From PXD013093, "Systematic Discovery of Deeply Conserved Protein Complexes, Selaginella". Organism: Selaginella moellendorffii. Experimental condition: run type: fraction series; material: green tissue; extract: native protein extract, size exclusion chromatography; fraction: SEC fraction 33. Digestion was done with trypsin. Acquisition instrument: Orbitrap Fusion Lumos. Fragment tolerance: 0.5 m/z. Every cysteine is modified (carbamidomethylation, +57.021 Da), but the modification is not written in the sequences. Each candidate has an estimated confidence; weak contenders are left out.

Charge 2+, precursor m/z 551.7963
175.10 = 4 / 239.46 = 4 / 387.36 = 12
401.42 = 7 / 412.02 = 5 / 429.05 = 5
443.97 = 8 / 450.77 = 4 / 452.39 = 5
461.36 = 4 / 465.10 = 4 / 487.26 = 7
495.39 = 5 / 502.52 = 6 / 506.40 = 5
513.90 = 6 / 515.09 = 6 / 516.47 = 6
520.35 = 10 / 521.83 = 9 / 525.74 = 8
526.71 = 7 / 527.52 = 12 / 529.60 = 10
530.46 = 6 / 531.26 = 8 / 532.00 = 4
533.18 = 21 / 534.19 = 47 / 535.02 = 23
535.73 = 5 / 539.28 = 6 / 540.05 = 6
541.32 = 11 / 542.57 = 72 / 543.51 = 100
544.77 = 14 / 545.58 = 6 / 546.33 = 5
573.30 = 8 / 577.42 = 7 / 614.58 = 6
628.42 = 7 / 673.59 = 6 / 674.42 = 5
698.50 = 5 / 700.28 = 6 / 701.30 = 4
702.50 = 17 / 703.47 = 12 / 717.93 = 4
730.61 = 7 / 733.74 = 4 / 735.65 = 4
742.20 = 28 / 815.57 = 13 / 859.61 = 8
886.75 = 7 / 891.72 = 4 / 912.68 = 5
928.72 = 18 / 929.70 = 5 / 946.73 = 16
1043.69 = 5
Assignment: RSEAEEILR
Match probability: 0.99
Next best: -
Calculated monoisotopic mass: 1101.5778 Da
Mass error: +0.2 ppm
Intensity explained: 24%
Bonds covered: 7 of 8
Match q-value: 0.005
Protein: Methyltransferase type 11 domain-containing protein (SELMODRAFT_150376, D8RVQ4)
Location: 65-73
Organism: Selaginella moellendorffii
Stretches of unproven order: A4-E5
Peaks accounted for: y(3) 401.42, precursor-H2O++ 542.57, b(5) 573.30, b(6) 702.50, y(6) 730.61, b(7) 815.57, y(7) 859.61, b(8) 928.72, y(8) 946.73